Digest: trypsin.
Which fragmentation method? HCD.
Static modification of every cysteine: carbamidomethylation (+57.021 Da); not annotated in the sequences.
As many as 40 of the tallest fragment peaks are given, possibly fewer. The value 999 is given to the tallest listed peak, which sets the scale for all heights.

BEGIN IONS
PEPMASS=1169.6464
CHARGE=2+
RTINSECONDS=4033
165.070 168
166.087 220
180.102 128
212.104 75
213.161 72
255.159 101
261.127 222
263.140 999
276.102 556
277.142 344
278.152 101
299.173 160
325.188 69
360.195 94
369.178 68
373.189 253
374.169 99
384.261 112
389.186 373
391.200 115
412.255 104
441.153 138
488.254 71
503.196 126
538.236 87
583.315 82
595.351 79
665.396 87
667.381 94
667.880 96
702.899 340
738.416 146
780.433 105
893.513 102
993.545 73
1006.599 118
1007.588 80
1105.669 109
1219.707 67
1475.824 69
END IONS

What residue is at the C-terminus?
Phenylalanine, F.

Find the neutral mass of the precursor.
Take the m/z, subtract 1.00728, multiply what remains by 2, and you get 2337.278 Da.

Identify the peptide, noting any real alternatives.
ALGGIGPVDLLVNNAALVIM[Oxidation]QPF
Assignment confidence: confident

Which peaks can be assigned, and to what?
166.087 -> y1 | 263.140 -> y2 | 391.200 -> y3 | 538.236 -> y4 | 299.173 -> b4 | 412.255 -> b5 | 665.396 -> b8 | 780.433 -> b9 | 893.513 -> b10 | 1006.599 -> b11 | 1105.669 -> b12 | 1219.707 -> b13 | 1475.824 -> b16 | 373.189 -> y3-H2O | 374.169 -> y3-NH3 | 384.261 -> a5 | 325.188 -> internal GIGP | 360.195 -> internal VIM[Oxidation] | 369.178 -> internal GPVD | 389.186 -> internal IM[Oxidation]Q | 488.254 -> internal VIM[Oxidation]Q

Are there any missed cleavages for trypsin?
No missed sites.